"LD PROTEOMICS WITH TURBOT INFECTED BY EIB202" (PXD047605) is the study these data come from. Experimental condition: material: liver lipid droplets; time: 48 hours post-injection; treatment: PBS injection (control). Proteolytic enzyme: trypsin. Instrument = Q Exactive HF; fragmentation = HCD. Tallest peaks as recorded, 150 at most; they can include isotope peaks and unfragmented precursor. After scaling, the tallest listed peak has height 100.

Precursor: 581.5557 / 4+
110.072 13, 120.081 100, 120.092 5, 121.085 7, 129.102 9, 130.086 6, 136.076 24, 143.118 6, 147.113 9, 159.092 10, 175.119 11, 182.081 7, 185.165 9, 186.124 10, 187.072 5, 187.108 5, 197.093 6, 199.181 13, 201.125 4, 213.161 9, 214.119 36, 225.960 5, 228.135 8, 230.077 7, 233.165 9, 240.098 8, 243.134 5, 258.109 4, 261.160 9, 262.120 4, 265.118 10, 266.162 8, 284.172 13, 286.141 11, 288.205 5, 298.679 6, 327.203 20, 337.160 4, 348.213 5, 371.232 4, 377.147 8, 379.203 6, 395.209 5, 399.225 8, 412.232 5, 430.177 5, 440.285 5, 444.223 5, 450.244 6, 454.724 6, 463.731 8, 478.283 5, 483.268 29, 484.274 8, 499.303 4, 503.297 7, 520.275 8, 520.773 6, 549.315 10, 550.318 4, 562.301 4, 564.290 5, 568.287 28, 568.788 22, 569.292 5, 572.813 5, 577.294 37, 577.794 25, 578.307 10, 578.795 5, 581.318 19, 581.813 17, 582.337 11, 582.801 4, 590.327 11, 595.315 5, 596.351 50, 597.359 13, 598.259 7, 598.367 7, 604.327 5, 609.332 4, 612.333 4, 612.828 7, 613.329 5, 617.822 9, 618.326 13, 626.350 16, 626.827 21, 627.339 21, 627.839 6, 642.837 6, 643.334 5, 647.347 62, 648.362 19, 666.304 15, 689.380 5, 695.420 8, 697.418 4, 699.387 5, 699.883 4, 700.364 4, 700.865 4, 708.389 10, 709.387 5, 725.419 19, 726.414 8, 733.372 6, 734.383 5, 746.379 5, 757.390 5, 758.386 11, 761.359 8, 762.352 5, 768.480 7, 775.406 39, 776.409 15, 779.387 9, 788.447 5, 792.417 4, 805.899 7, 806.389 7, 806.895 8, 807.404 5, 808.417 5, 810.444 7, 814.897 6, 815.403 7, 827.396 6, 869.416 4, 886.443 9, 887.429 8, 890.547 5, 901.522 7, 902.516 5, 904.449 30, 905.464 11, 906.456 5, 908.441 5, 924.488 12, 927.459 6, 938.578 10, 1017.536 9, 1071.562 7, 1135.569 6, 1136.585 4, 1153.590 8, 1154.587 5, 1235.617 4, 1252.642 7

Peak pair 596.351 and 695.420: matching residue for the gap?
The gap amounts to 99.069; the matching residue is valine (V) at residue mass 99.068.

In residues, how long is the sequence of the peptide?
The peptide has 19 residues.

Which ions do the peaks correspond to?
147.113 is y1 +K; 284.172 is y2 +H; 412.232 is y3 +Q; 483.268 is y4 +A; 596.351 is y5 +L; 298.679 is y5(2+); 695.420 is y6 +V; 348.213 is y6(2+); 810.444 is y7 +D; 924.488 is y8 +N; 1071.562 is y9 +F; 642.837 is y11(2+) +NV; 699.387 is y12(2+) +L; 430.177 is b3 +EYH; 666.304 is b5 +VH; 779.387 is b6 +I; 463.731 is b7(2+) +F; 520.275 is b8(2+) +L; 1153.590 is b9 +N; 577.294 is b9(2+); 1252.642 is b10 +V; 626.827 is b10(2+); 700.364 is b11(2+) +F; 757.390 is b12(2+) +N; 814.897 is b13(2+) +D; 129.102 is y1-18; 130.086 is y1-17; 266.162 is y2-18; 395.209 is y3-17; 908.441 is b7-18; 454.724 is b7-18(2+); 1135.569 is b9-18; 568.287 is b9-18(2+); 1235.617 is b10-17; 617.822 is b10-18(2+); 618.326 is b10-17(2+); 805.899 is b13-18(2+); 806.389 is b13-17(2+); 265.118 is a2; 185.165 is VL-28 internal; 186.124 is NV-28 internal; 213.161 is VL internal; 214.119 is NV internal; 228.135 is LN internal; 230.077 is ND internal; 233.165 is IF-28 internal; 261.160 is IF internal; 262.120 is FN internal; 327.203 is LNV internal; 337.160 is AQH internal; 377.147 is FND internal; 399.225 is DVLA internal; 450.244 is LAQH internal; 110.072 is immonium H; 120.081 is immonium F; 136.076 is immonium Y; 121.085 is immonium F iso1; 484.274 is y4 iso1; 520.773 is b8(2+) iso1; 568.788 is b9-18(2+) iso1; 569.292 is b9-18(2+) iso2; 577.794 is b9(2+) iso1; 597.359 is y5 iso1; 598.367 is y5 iso2; 643.334 is y11(2+) iso1; 699.883 is y12(2+) iso1; 700.865 is b11(2+) iso1; 806.895 is b13-17(2+) iso1; 807.404 is b13-17(2+) iso2; 815.403 is b13(2+) iso1; 1154.587 is b9 iso1

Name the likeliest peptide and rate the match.
EYHVHIFLNVFNDVLAQHK, 99%

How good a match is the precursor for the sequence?
The computed m/z is 581.5550; the error is therefore +1.2 ppm.